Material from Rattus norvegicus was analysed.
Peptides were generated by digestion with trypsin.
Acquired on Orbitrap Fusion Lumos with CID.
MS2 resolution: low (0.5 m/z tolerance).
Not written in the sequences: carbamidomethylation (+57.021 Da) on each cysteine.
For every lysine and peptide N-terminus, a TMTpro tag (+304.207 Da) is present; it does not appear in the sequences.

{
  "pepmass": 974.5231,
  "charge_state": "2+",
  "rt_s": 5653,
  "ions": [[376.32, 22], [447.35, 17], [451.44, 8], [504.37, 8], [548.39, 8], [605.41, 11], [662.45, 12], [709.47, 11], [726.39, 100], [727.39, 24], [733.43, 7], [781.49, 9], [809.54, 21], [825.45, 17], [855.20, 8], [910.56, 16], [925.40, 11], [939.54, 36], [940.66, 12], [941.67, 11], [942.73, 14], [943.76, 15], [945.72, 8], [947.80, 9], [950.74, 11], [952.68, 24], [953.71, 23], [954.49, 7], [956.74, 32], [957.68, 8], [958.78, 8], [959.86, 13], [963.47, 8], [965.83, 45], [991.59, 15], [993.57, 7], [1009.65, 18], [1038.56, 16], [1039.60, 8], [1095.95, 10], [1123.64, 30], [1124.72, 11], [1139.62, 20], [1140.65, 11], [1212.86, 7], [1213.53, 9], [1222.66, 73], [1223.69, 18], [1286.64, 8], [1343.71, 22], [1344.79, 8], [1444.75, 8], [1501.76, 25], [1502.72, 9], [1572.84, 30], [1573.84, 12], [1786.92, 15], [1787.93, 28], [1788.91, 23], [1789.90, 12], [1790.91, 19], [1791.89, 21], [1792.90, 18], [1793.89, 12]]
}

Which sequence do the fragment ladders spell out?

The precursor at m/z 974.5231, charge 2+, has a neutral mass of 1947.032 Da.

The y-ion series, read from the C-terminus, with a start of 19.018 (water plus a proton):
y ion 726.39: +707.37 = residues not identified by this step
y ion 825.45: +99.06 = V
y ion 939.54: +114.09 = N
y ion 1038.56: +99.02 = V
y ion 1139.62: +101.06 = T
y ion 1286.64: +147.02 = F
y ion 1343.71: +57.07 = G
y ion 1444.75: +101.04 = T
y ion 1501.76: +57.01 = G
y ion 1572.84: +71.08 = A
End of the y ladder to MH+: 375.20 = A with the terminal +304.21

b series (read from the N-terminus; start 1.007, a proton):
b1 376.32: +375.31 = A with the terminal +304.21
b2 447.35: +71.03 = A
b3 504.37: +57.02 = G
b4 605.41: +101.04 = T
b5 662.45: +57.04 = G
b6 809.54: +147.09 = F
b7 910.56: +101.02 = T
b8 1009.65: +99.09 = V
b9 1123.64: +113.99 = N
b10 1222.66: +99.02 = V
Gap between the last b ion and the whole peptide (MH+, less water): 707.37 = residues not identified by this step

Together the steps give AAGTGFTVNV[gap 707.37], with each open stretch written as its mass.

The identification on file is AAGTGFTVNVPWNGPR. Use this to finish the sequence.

- PWNGPR: calculated 707.350, observed 707.37
Calculated mass 1947.029 Da; observed 1947.032 Da.

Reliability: very strong
Fragment matches: 726.39 y6 | 825.45 y7 | 939.54 y8 | 1038.56 y9 | 1139.62 y10 | 1286.64 y11 | 1343.71 y12 | 1444.75 y13 | 1501.76 y14 | 1572.84 y15 | 376.32 b1 | 447.35 b2 | 504.37 b3 | 605.41 b4 | 662.45 b5 | 809.54 b6 | 910.56 b7 | 1009.65 b8 | 1123.64 b9 | 1222.66 b10 | 709.47 y6-NH3 | 991.59 b8-H2O | 781.49 a6 | 965.83 parent-H2O²⁺ | 727.39 y6+i | 940.66 y8+i | 1039.60 y9+i | 1124.72 b9+i | 1140.65 y10+i | 1223.69 b10+i | 1344.79 y12+i | 1502.72 y14+i | 1573.84 y15+i